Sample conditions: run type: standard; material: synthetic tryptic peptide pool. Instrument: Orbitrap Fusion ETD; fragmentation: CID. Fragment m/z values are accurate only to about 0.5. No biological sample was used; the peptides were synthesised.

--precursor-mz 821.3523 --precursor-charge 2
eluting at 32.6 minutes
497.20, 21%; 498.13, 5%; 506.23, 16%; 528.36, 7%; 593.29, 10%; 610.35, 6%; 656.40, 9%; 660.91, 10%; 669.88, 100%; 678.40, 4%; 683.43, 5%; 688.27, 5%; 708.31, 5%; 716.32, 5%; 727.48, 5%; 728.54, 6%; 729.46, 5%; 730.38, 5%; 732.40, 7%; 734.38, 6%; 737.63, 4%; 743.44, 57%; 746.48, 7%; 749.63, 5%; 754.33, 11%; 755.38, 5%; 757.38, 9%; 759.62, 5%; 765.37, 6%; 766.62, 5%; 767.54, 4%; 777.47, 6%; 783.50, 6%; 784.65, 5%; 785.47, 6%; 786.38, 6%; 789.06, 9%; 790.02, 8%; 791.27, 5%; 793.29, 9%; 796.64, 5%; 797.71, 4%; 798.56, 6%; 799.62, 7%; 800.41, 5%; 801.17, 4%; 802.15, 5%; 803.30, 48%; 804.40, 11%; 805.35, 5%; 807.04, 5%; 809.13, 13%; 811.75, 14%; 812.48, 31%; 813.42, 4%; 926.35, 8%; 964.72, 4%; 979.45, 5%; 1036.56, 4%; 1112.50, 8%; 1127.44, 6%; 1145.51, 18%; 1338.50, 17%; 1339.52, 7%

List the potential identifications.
{"GVFPEGEGDGSLPEDH": 0.99}

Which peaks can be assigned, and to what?
497.20,y4
498.13,y4 iso1
528.36,y10++
593.29,y5-NH3
610.35,y5
660.91,y13-H2O++
669.88,y13++
688.27,a7
716.32,b7
743.44,y14++
754.33,y7
793.29,y15++
812.48,precursor-H2O++
926.35,y9
1112.50,y11
1127.44,b12-H2O
1145.51,b12
1338.50,y13
1339.52,y13 iso1